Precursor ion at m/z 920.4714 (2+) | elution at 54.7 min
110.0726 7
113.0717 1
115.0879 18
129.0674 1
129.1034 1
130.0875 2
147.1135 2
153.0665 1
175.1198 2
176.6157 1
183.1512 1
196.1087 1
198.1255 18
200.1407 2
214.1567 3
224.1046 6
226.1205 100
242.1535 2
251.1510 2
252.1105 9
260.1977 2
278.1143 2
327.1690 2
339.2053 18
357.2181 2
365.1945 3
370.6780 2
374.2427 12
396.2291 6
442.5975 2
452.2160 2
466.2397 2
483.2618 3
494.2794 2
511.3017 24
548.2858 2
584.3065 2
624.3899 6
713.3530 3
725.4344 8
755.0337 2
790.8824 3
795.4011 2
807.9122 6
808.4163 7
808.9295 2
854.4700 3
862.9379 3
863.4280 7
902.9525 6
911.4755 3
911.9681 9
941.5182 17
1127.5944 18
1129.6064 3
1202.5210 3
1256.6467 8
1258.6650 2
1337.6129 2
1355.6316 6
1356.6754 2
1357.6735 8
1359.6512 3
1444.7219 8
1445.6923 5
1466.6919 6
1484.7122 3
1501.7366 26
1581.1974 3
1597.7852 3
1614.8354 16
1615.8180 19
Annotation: 110.0726 imm H, 129.1034 y1-H2O, 130.0875 y1-NH3, 147.1135 y1, 198.1255 a2, 214.1567 int. QI-CO, 226.1205 b2, 242.1535 int. QI, 251.1510 int. LH, 252.1105 int. HN, 260.1977 y2, 339.2053 b3, 357.2181 y3-NH3, 365.1945 int. LHN, 374.2427 y3, 396.2291 b4, 466.2397 b5-NH3, 483.2618 b5, 494.2794 y4-NH3, 511.3017 y4, 584.3065 b6, 624.3899 y5, 713.3530 b7, 725.4344 y6, 790.8824 b14²⁺, 807.9122 y14²⁺, 808.4163 y14²⁺ isotope, 854.4700 y7, 862.9379 y15-H2O²⁺, 863.4280 y15-NH3²⁺, 911.4755 precursor-H2O²⁺, 911.9681 precursor-NH3²⁺, 941.5182 y8, 1127.5944 y9, 1256.6467 y10, 1357.6735 y11, 1444.7219 y12, 1466.6919 b13, 1484.7122 y13-NH3, 1501.7366 y13, 1597.7852 y14-NH3, 1614.8354 y14
Leading candidate: PQIGSTEWSETLHNLK [0.99]
Mods: none | Formula: C81H126N22O27 | Mass error: +6.5 ppm | Explained intensity: 79%

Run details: The sample under study is from Homo sapiens. Precursor fragmentation: HCD.